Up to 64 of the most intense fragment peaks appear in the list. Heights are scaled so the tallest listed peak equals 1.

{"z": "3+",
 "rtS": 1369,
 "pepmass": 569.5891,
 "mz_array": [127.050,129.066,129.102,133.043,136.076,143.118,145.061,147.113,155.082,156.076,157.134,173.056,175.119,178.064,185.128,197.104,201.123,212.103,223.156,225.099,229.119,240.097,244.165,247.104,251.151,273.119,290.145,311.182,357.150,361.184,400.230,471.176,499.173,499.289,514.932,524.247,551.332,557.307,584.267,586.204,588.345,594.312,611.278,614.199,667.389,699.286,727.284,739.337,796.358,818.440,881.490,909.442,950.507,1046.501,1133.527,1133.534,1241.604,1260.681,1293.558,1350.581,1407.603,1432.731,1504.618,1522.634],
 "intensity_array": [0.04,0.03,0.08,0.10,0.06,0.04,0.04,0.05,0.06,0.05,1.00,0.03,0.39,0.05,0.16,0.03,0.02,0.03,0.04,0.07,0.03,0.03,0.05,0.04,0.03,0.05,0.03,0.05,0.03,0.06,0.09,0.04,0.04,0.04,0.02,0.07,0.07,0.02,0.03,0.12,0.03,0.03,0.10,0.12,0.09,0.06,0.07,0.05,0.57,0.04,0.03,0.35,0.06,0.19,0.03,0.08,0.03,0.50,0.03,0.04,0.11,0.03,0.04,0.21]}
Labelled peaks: y1 +R (175.119) | y2 +D (290.145) | y3 +A (361.184) | y4 +Y (524.247) | y5 +S (611.278) | y6 +Q (739.337) | y7 +G (796.358) | y8 +L (909.442) | y9 +H (1046.501) | y10 +S (1133.534) | y11 +C(+57.02) (1293.558) | y12 +G (1350.581) | y13 +G (1407.603) | y14 +D (1522.634) | b2 +AI (185.128) | y2-NH3 (273.119) | y14-H2O (1504.618) | a2 (157.134) | internal DG-CO (145.061) | internal DG (173.056) | internal SH-CO (197.104) | internal ID-CO (201.123) | internal HL-CO (223.156) | internal SH (225.099) | internal ID (229.119) | internal HL (251.151) | immonium C(cam) (133.043) | immonium Y (136.076)
Suggested sequence: AIDGGC(+57.02)SHLGQSYADR
Estimated confidence: confident
Elemental formula: C69H107N23O26S
Explained intensity: 64%
Backbone bonds with an ion: 14 of 15
Taxon: Canis lupus
Precursor neutral mass: 1705.745 Da

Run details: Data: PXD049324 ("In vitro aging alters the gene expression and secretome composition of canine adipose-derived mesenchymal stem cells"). The sample derives from Canis lupus familiaris. Sample conditions: strain: adipose-derived mesenchymal stem cells; material: secretome (conditioned culture medium); health: healthy donor; medium: serum-free DMEM low glucose, 48 h; extract: TCA/deoxycholate protein precipitation, trypsin digest. Digest: trypsin. The peptides were measured on Q Exactive Plus.